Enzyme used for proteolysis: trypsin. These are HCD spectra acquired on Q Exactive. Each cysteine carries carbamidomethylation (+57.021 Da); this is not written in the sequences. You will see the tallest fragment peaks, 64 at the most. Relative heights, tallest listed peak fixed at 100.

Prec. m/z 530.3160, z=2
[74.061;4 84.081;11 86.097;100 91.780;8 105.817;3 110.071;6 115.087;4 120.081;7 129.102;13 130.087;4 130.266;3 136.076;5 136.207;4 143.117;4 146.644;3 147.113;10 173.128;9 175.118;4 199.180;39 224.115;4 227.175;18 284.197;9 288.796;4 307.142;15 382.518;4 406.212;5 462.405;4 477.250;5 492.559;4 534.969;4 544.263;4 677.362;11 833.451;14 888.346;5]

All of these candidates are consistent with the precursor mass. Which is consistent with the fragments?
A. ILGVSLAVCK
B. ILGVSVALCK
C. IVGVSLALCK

A fits best. b and y ions matched to peaks: 8 for A, 6 for B and 2 for C.

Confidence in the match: confident
Ion assignments: y1 = 147.113 | y2 = 307.142 | y3 = 406.212 | y4 = 477.250 | y6 = 677.362 | y8 = 833.451 | b2 = 227.175 | b3 = 284.197 | y1-H2O = 129.102 | y1-NH3 = 130.087 | a2 = 199.180 | imm. K-NH3 = 84.081 | imm. L/I = 86.097